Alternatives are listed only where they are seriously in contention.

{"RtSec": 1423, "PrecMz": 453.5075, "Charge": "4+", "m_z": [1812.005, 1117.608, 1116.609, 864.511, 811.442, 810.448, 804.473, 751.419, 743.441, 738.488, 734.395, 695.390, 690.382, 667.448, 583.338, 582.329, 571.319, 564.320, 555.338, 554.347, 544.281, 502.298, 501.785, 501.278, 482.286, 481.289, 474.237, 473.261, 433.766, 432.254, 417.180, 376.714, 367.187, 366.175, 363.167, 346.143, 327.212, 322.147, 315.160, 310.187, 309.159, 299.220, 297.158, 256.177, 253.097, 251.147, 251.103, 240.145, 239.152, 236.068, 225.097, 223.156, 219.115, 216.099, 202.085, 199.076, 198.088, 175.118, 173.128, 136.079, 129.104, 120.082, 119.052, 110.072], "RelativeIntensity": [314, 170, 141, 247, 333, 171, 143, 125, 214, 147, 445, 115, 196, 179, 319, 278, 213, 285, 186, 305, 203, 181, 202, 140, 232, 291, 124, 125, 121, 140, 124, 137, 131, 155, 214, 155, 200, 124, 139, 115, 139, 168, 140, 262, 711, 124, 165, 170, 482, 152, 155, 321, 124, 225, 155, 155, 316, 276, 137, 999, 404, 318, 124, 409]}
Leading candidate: VRAPGTLDHLYGTVRR 99%
Molecular formula: C79H131N27O22
Calculated monoisotopic mass: 1809.9962 Da
Error: +2.6 ppm
Share of listed intensity explained: 40%
Bonds covered: 10 of 15
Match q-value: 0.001
Protein: Prominin 2 (PROM2, G1SMB9)
Protein's organism: Oryctolagus cuniculus
Observed mass: 1810.001 Da
Order not shown by the fragments: P4-G5, Y11-R15
Peak annotations:
110.072 immonium H
136.079 immonium Y
175.118 y1
239.152 b2-NH3
251.147 y6³⁺
256.177 b2
299.220 a3
310.187 b3-NH3
327.212 b3
366.175 int. LDH
481.289 b5
501.278 y8²⁺
564.320 b6-H2O
571.319 y15³⁺
582.329 b6
734.395 y6-NH3
751.419 y6
810.448 b8
864.511 y7
1116.609 y9
1117.608 y9+i

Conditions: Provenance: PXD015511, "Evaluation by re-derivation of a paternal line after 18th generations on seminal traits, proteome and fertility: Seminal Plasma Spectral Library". Species: Oryctolagus cuniculus. Experimental condition: strain: paternal line R; material: seminal plasma; extract: 1D SDS-PAGE gel slices, in-gel trypsin digest. The peptides result from digestion with trypsin. Tandem mass spectra were obtained on TripleTOF 5600.